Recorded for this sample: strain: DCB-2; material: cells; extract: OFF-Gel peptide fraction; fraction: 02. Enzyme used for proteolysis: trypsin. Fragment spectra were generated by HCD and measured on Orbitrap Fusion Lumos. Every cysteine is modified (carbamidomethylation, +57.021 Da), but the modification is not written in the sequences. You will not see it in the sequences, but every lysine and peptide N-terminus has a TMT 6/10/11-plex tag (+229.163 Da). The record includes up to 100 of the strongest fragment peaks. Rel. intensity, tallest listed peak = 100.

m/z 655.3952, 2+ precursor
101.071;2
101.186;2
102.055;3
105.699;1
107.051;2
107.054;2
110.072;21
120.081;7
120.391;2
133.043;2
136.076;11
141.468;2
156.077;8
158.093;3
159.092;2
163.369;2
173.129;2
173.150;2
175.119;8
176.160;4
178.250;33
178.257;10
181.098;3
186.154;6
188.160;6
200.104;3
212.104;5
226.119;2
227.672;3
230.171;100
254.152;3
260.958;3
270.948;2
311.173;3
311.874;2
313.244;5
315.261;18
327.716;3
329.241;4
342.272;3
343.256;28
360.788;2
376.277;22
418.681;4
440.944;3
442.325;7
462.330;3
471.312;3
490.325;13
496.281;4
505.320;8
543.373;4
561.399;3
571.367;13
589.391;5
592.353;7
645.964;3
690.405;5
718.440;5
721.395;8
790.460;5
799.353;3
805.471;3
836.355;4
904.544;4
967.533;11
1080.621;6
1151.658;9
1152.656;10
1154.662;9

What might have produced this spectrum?
LFVESEK (0.99)

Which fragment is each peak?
[(102.055, "imm(E)"), (120.081, "imm(F)"), (230.171, "cleaved tag"), (315.261, "a1"), (343.256, "b1"), (376.277, "y1"), (462.330, "a2"), (490.325, "b2"), (505.320, "y2"), (561.399, "a3"), (589.391, "b3"), (592.353, "y3"), (718.440, "b4"), (721.395, "y4"), (805.471, "b5"), (967.533, "y6")]

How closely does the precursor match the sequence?
The error is +4.8 ppm relative to the theoretical m/z of 655.3920.

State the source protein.
histidine kinase (Dhaf_4625, B8FXM5), residues 267 to 273.